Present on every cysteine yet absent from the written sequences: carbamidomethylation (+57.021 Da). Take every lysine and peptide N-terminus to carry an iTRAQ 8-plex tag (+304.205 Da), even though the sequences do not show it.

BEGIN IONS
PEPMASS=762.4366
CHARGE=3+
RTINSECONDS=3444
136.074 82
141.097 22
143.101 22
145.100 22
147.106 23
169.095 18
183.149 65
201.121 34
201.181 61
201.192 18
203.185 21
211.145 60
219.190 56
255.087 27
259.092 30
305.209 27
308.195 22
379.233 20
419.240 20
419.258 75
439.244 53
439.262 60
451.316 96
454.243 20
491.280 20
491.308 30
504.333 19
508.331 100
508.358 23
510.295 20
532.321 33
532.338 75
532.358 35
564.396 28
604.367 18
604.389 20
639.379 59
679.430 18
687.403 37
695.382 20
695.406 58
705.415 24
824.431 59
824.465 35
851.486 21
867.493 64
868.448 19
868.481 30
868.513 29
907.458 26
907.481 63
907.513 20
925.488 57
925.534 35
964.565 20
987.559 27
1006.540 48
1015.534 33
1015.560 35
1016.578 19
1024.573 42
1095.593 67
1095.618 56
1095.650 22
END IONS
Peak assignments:
  451.316 y1 +K
  508.331 y2 +G
  639.379 y3 +M
  867.493 y5 +DI
  419.258 b1 +N
  532.338 b2 +L
  695.406 b3 +Y
  824.431 b4 +E
  925.488 b5 +T
  1024.573 b6 +V
  1095.593 b7 +A
  491.308 y2-NH3
  868.481 y13-H2O++
  925.534 y14-NH3++
  907.481 b5-H2O
  1006.540 b6-H2O
  169.095 AP internal
  183.149 PL-CO internal
  201.121 TV internal
  211.145 PL internal
  136.074 imm. Y
  305.209 whole tag
Likeliest peptide: NLYETVAPLLDIMGK (confidence 0.99)
Modified residues: only the fixed ones
Chemical formula: C90[13C]14H173N23[15N]2O29S
Theoretical neutral mass: 2284.2962 Da
Mass error: -3.6 ppm
Share of listed intensity explained: 51%
Cleavages seen: 11 of 14
From protein: Glyoxylate/succinic semialdehyde reductase (Ahy_A08g038966, A0A445BUV7)
Residues: 200-214
Protein's organism: Arachis hypogaea

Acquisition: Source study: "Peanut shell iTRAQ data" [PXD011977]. Taxon: Arachis hypogaea. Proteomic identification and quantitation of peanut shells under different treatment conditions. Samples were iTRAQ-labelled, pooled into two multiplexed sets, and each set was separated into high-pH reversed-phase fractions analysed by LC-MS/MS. Recorded for this sample: run type: fraction series; material: shell; extract: high-pH reversed-phase peptide fraction; itraq channels: mixed treatment conditions. Digestion protease: trypsin. The spectra were recorded on TripleTOF 5600.